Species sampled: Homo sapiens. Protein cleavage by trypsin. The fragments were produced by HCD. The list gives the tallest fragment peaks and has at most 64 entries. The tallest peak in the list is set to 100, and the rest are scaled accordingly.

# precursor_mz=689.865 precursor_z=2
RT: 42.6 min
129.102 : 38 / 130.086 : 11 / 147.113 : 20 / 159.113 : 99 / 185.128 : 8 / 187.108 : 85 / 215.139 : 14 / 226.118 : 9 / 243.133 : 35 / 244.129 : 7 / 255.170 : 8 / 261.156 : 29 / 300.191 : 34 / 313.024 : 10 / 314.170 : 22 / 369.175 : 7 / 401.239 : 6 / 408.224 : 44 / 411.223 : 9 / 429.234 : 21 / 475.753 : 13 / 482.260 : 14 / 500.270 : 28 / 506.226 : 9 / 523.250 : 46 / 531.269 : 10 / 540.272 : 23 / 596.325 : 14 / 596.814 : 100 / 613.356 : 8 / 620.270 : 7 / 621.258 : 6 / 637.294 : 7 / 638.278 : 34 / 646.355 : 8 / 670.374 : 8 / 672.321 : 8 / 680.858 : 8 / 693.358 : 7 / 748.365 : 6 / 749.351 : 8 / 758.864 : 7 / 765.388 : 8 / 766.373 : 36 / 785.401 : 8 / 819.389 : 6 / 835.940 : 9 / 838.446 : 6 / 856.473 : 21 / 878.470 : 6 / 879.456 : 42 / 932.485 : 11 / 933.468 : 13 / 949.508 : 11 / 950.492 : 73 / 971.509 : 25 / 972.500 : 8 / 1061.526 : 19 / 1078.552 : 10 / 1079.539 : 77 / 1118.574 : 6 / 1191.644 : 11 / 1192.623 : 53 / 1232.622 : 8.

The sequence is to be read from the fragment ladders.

A precursor at m/z 689.865 with charge 2+ means a neutral mass of 1377.715 Da.

From a start of water plus a proton (19.018), the y ions read from the C-terminal end:
y1 147.113: +128.095 = K
y2 261.156: +114.043 = N
y3 408.224: +147.068 = F
y4 523.250: +115.026 = perhaps D
y5 638.278: +115.028 = D
y6 766.373: +128.095 = K
y7 879.456: +113.083 = L/I
y8 950.492: +71.036 = A
y9 1079.539: +129.047 = E
y10 1192.623: +113.084 = L/I
Difference between MH+ and the last y ion: 186.10 = tentatively S + V, order unknown

b series from the N-terminal end, starting value H+ (1.007):
b2 187.108: +186.101 = tentatively S + V, order unknown
b3 300.191: +113.083 = L/I
b4 429.234: +129.043 = E
b5 500.270: +71.036 = A
b6 613.356: +113.086 = L/I
b8 856.473: +243.117 = tentatively D + K, or G + W, or R + S, order unknown
b9 971.509: +115.036 = perhaps D
b10 1118.574: +147.065 = F
b11 1232.622: +114.048 = N
Final b -> MH+ less water: 128.09 = K

The steps fix [186.101 Da]LEALKD[115.036 Da]FNK, where a mass stands for residues that they leave open. Any L could be I.

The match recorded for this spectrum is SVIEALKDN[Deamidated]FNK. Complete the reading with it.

186.101: SV, 186.100 by calculation
115.036: N[Deamidated], 115.027 by calculation
Peptide mass: 1377.714 Da (calculated).

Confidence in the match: 0.99
Matched peaks: 129.102: y1-H2O, 130.086: y1-NH3, 147.113: y1, 159.113: a2, 185.128: AL internal, 187.108: b2, 215.139: IE-CO internal, 243.133: IE internal, 244.129: y2-NH3, 261.156: y2, 300.191: b3, 314.170: IEA internal, 401.239: a4, 408.224: y3, 411.223: b4-H2O, 429.234: b4, 475.753: y8++, 482.260: b5-H2O, 500.270: b5, 506.226: y4-NH3, 523.250: y4, 531.269: y9-H2O++, 540.272: y9++, 596.814: y10++, 613.356: b6, 620.270: y5-H2O, 621.258: y5-NH3, 638.278: y5, 646.355: y11++, 680.858: prec-H2O++, 748.365: y6-H2O, 749.351: y6-NH3, 766.373: y6, 856.473: b8, 879.456: y7, 932.485: y8-H2O, 933.468: y8-NH3, 950.492: y8, 971.509: b9, 1061.526: y9-H2O, 1079.539: y9, 1118.574: b10, 1192.623: y10, 1232.622: b11